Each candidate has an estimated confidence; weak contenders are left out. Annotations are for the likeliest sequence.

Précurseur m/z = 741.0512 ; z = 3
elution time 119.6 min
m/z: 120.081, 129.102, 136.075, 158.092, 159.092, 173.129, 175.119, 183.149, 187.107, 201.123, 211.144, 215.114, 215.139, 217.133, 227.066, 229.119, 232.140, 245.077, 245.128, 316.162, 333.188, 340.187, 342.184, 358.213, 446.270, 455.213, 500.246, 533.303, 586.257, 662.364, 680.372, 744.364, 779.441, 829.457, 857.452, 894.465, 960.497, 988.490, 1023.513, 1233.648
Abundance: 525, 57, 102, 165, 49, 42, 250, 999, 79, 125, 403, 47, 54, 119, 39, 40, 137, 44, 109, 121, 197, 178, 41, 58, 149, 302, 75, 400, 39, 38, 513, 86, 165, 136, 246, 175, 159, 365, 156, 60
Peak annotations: 120.081 [imm. F] | 158.092 [y1-17] | 175.119 [y1] | 183.149 [internal PI-28] | 201.123 [a2] | 211.144 [internal PI] | 215.114 [y2-17] | 215.139 [internal IT] | 217.133 [internal PF-28] | 227.066 [internal ED-18] | 229.119 [b2] | 232.140 [y2] | 245.077 [internal ED] | 245.128 [internal PF] | 316.162 [y3-17] | 333.188 [y3] | 340.187 [internal PIE] | 342.184 [internal LMP] | 358.213 [internal PFL] | 446.270 [y4] | 455.213 [internal PIED] | 500.246 [b4] | 533.303 [y5] | 662.364 [y6-18] | 680.372 [y6] | 744.364 [b6] | 779.441 [y7] | 829.457 [a7] | 857.452 [b7] | 894.465 [y8] | 960.497 [a8] | 988.490 [b8] | 1023.513 [y9] | 1233.648 [y11]
Rank 1: DLDRPFLMPIEDVFSITGR [secure, 99%]
Elemental formula: C100H157N25O30S
Precursor mass error: +3.1 ppm
Matched intensity: 95%
Backbone bonds with an ion: 14 of 18
Residues the ladder does not order: D1-L2, D3-R4, P5-F6, P9-I10

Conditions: Conditions of this sample: organism: wastewater treatment plant microbial community; extract: total protein, tryptic peptides. Digestion was done with trypsin. Data were collected with HCD fragmentation on Q Exactive Plus.